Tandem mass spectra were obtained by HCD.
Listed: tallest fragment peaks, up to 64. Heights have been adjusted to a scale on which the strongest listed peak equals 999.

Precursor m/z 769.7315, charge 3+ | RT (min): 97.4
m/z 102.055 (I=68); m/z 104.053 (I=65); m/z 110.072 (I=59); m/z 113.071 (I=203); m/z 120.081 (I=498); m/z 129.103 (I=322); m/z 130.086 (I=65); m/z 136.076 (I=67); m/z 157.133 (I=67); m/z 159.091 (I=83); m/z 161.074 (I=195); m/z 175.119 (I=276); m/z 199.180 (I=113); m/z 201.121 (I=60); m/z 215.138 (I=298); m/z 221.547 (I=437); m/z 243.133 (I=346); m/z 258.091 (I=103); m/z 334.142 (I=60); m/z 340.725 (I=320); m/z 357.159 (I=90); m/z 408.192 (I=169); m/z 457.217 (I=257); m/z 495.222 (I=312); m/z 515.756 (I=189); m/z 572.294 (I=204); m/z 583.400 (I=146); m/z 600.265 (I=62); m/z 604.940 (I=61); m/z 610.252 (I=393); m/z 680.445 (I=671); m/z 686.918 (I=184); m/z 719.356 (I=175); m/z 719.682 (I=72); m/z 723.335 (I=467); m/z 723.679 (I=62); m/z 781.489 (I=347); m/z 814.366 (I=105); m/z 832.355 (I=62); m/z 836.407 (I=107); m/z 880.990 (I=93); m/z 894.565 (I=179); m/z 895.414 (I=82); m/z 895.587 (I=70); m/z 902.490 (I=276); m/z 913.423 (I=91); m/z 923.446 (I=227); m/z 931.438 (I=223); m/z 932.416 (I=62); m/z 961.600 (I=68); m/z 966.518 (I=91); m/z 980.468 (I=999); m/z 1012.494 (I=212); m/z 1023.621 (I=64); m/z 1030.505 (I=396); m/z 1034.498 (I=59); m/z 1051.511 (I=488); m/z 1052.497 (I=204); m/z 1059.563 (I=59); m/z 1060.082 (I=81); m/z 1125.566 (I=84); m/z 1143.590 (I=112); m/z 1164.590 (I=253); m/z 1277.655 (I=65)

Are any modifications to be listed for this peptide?
Yes, namely carbamidomethylation on C21.

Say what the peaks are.
immonium E (102.055) | y1-H2O (129.103) | y1-NH3 (130.086) | int(SL) (201.121) | a2 (215.138) | b2 (243.133) | y3 (408.192) | y4 (495.222) | y5 (610.252) | y6 (723.335) | b9-H2O (814.366) | b9 (832.355) | y7 (836.407) | y18-H2O++ (902.490) | b10-H2O (913.423) | y8 (923.446) | b10 (931.438) | y9 (980.468) | b11-H2O (1012.494) | b11 (1030.505) | y10-NH3 (1034.498) | y10 (1051.511) | b12-H2O (1125.566) | b12 (1143.590) | y11 (1164.590) | y12 (1277.655)

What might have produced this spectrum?
#1 IEAGDGTTSVVIIAGSLLDSC(cam)TK	firm